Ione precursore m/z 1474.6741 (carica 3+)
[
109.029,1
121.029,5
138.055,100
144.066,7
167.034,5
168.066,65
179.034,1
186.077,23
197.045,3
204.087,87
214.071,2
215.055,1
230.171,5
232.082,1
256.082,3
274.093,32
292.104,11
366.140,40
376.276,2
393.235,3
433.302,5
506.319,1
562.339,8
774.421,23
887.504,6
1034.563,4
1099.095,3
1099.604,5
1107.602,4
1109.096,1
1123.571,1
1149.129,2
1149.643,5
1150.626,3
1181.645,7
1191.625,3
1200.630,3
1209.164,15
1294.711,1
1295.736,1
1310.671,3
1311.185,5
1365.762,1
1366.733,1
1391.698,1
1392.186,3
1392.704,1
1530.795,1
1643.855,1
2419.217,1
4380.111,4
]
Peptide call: [TMT6plex]-YLGNATAIFFLPDEGK[TMT6plex], glycosylated (about 2206 Da of glycan, composition uncertain), taking the precursor as the M+2 isotope peak
Reliability: 90%
Peak identities: 376.276 is y1, 433.302 is y2, 562.339 is y3, 774.421 is y5, 887.504 is y6, 1034.563 is y7, 1181.645 is y8, 1294.711 is y9, 1365.762 is y10, 393.235 is b1, 506.319 is b2, 138.055 is ox HexNAc fragment, 144.066 is ox HexNAc fragment, 168.066 is ox HexNAc-2H2O, 186.077 is ox HexNAc-H2O, 204.087 is ox HexNAc, 274.093 is ox NeuAc-H2O, 292.104 is ox NeuAc, 366.140 is ox HexHexNAc, 1107.602 is Y0(2+), 1209.164 is Y1(2+), 230.171 is intact tag

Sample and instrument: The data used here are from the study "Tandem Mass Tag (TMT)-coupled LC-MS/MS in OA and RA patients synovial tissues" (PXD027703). In terms of species, the sample is from Homo sapiens. Conditions of this sample: run type: fraction series; material: synovial tissue; mixed groups: rheumatoid arthritis pools and osteoarthritis pools; extract: high pH reversed-phase peptide fraction. Proteins were proteolysed with trypsin. Acquisition: HCD on Q Exactive.